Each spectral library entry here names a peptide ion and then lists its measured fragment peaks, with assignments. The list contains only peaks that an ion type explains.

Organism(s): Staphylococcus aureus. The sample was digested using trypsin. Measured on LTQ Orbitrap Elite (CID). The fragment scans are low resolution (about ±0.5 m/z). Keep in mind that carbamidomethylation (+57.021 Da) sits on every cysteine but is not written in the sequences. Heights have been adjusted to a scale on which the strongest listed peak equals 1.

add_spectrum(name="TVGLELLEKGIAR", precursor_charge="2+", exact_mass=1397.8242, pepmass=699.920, moz=[416.3, 482.3, 515.0, 544.4, 545.5, 571.5, 585.5, 595.3, 599.8, 649.6, 656.5, 673.4, 674.4, 690.8, 786.5, 787.5, 837.5, 899.6, 900.6, 1028.7, 1029.7, 1198.9, 1199.9], relInt=[0.28, 0.11, 0.14, 0.38, 0.08, 0.14, 0.07, 0.10, 1.00, 0.16, 0.06, 0.48, 0.14, 0.28, 0.48, 0.17, 0.08, 0.46, 0.21, 0.36, 0.21, 0.21, 0.13], ion=["y4", "b5-H2O", "y9++", "y5", "y5 isotope", "y10++", "a6", "b6-H2O", "y11++", "y12++", "y6-NH3", "y6", "y6 isotope", "parent-H2O++", "y7", "y7 isotope", "b8-H2O", "y8", "y8 isotope", "y9", "y9 isotope", "y11", "y11 isotope"])
Confidence: very high, 99%